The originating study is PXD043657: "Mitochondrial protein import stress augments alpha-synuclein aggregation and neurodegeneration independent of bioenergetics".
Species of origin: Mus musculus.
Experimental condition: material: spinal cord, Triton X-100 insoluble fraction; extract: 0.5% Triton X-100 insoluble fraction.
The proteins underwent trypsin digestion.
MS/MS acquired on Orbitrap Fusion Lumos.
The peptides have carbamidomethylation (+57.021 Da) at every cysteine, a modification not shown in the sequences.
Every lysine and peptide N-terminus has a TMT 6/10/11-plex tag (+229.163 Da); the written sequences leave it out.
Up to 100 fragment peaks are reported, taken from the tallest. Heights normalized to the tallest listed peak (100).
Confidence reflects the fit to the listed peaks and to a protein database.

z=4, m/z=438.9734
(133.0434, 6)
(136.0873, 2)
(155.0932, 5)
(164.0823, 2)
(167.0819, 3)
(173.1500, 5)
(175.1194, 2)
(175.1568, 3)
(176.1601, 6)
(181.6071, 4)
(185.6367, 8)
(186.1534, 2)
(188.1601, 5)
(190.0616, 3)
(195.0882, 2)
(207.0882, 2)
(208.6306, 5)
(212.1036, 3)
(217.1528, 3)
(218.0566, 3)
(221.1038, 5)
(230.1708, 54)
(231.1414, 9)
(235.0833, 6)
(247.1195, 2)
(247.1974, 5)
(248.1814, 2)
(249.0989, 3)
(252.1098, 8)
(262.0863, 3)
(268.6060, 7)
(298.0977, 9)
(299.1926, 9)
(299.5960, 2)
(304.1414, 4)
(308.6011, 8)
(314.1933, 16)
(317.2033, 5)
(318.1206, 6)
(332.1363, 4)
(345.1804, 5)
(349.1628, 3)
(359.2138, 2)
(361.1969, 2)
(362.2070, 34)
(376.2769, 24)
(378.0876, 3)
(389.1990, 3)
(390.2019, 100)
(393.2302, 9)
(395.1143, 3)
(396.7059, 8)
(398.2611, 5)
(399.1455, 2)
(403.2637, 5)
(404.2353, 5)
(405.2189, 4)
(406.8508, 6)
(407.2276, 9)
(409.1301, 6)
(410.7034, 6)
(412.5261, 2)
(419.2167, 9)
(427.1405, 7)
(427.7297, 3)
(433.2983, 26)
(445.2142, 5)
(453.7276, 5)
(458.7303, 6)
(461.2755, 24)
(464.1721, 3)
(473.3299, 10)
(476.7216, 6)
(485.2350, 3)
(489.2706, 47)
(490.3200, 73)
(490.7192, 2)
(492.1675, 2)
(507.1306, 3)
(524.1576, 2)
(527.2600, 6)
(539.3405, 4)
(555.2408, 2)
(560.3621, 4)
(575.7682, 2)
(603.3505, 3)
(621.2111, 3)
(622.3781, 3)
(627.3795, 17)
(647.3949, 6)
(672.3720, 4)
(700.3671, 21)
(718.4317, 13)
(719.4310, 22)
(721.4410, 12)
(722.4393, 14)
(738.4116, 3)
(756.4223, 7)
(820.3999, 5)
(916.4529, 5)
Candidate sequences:
#1 CVPNHCEHGGK 99%
Modifications: only the fixed ones; Elemental formula: C67[13C]8H119N21[15N]2O21S2; Monoisotopic mass: 1751.8601 Da; Cleavages seen: 9 of 10; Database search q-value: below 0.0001; Protein: Contactin-associated protein-like 2 (Cntnap2, Q9CPW0); Organism: Mus musculus; Measured neutral mass: 1751.864 Da; Order taken from the database: P3-N4
Fragment matches: y1 +K 376.2769; y2 +G 433.2983; y2++ 217.1528; y3 +G 490.3200; y4 +H 627.3795; y4++ 314.1933; y5 +E 756.4223; y6 +C 916.4529; y6++ 458.7303; y7++ +H 527.2600; b1 +C 390.2019; b2 +V 489.2706; b4 +PN 700.3671; b5++ +H 419.2167; y5-H2O 738.4116; y8-NH3++ 575.7682; b5-NH3 820.3999; b5-NH3++ 410.7034; b6-NH3++ 490.7192; b7-NH3++ 555.2408; a1 362.2070; a2 461.2755; a4 672.3720; HG internal 195.0882; PN internal 212.1036; NH internal 252.1098; HC internal 298.0977; PNH internal 349.1628; HCE-H2O internal 409.1301; HCE internal 427.1405; imm C(cam) 133.0434; tag ion 230.1708